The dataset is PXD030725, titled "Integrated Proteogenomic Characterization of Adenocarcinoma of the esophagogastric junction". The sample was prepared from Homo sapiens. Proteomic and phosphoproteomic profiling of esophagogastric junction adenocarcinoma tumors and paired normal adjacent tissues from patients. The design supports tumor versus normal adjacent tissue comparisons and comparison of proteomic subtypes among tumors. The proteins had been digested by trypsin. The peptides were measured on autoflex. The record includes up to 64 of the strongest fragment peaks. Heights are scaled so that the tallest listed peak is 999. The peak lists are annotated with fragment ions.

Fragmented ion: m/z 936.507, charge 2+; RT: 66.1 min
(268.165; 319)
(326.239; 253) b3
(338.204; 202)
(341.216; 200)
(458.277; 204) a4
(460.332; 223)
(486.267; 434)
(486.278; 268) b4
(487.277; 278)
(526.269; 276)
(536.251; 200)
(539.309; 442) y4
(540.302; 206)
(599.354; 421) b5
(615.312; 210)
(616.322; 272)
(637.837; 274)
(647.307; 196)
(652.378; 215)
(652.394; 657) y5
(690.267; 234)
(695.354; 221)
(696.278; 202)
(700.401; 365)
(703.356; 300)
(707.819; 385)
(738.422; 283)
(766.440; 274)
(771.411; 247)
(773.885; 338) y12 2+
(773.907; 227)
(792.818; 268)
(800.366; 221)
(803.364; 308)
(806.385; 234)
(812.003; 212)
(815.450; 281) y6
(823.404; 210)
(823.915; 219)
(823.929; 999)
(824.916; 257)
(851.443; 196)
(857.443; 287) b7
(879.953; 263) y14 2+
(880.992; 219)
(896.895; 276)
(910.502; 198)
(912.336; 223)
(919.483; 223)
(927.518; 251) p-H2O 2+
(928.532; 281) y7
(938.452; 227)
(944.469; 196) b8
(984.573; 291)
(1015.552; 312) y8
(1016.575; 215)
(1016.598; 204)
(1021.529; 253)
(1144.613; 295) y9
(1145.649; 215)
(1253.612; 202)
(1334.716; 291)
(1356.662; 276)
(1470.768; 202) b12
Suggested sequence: LIVC(cam)LEESLYIHNIR [secure, 99%]
Modified residues: carbamidomethylation on C4
Formula: C84H138N22O24S
Monoisotopic mass: 1870.9975 Da
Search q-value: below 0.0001
Taxon: Homo sapiens
Order taken from the database: I2-V3, N13-R15